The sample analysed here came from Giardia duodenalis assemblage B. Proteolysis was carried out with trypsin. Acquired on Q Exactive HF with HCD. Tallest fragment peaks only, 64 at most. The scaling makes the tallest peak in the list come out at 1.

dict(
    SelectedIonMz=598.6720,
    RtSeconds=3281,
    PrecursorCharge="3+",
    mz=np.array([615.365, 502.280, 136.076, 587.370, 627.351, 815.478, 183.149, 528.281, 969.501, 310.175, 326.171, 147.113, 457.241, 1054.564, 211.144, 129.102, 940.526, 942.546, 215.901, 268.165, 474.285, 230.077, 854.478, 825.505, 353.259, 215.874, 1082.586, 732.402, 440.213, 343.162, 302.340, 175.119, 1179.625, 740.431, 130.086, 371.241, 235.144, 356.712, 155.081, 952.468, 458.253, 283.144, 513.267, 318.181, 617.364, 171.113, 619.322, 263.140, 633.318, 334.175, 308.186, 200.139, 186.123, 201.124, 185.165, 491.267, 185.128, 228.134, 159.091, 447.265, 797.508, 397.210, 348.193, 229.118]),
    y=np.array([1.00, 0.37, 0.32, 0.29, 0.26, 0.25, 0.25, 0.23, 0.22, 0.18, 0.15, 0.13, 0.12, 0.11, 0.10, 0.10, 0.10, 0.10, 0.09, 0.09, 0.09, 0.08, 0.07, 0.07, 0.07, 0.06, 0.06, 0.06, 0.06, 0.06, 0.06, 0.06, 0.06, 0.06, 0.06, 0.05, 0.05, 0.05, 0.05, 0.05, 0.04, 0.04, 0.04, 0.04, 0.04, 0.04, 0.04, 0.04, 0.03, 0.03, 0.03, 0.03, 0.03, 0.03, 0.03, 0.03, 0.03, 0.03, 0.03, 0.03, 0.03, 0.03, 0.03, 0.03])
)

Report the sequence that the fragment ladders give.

Taking the precursor at m/z 598.6720 with its charge of 3+, we get a neutral mass of 1792.994 Da.

y ions, from the C-terminus, starting at water plus a proton (19.018):
y1 147.113: +128.095 = K
y2 310.175: +163.062 = Y
y3 457.241: +147.066 = F
y4 528.281: +71.040 = A
y5 627.351: +99.070 = V
y6 740.431: +113.080 = L/I
y7 854.478: +114.047 = N
y8 969.501: +115.023 = D
y9 1082.586: +113.085 = L/I
y10 1179.625: +97.039 = P
MH+ minus the last y ion: 614.38 = a gap (residues unknown)

Stepping through the b ions from the N-terminus, beginning from a proton (1.007):
b(n) 371.241: +370.234 = a gap (residues unknown)
b(n) 502.280: +131.039 = M
b(n) 615.365: +113.085 = L/I
b(n) 825.505: +210.140 = maybe L/I + P; order not shown
b(n) 940.526: +115.021 = D
b(n) 1054.564: +114.038 = N

From these steps alone: {370.234}MLPLDNLVAFYK. Read L as L or I.

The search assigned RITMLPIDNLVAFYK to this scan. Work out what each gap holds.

370.234 Da is RIT, whose residues add up to 370.233.
The whole peptide comes to 1792.991 Da, against 1792.994 measured.

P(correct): 99%
Peak annotations: 129.102 is y(1)-H2O+ | 130.086 is y(1)-NH3+ | 136.076 is Imm-Y | 147.113 is y(1)+ | 171.113 is VA internal | 183.149 is LP-CO internal | 186.123 is b(3)++ | 200.139 is NL-CO internal | 201.124 is ID-CO internal | 211.144 is LP internal | 228.134 is NL internal | 229.118 is ID internal | 230.077 is DN internal | 308.186 is b(5)++ | 310.175 is y(2)+ | 318.181 is VAF internal | 326.171 is PID internal | 343.162 is IDN internal | 348.193 is b(6)-NH3++ | 356.712 is b(6)++ | 371.241 is b(3)+ | 440.213 is y(3)-NH3+ | 457.241 is y(3)+ | 474.285 is a(4)+ | 502.280 is b(4)+ | 528.281 is y(4)+ | 587.370 is a(5)+ | 615.365 is b(5)+ | 627.351 is y(5)+ | 740.431 is y(6)+ | 797.508 is a(7)+ | 825.505 is b(7)+ | 854.478 is y(7)+ | 940.526 is b(8)+ | 952.468 is y(8)-NH3+ | 969.501 is y(8)+ | 1054.564 is b(9)+ | 1082.586 is y(9)+ | 1179.625 is y(10)+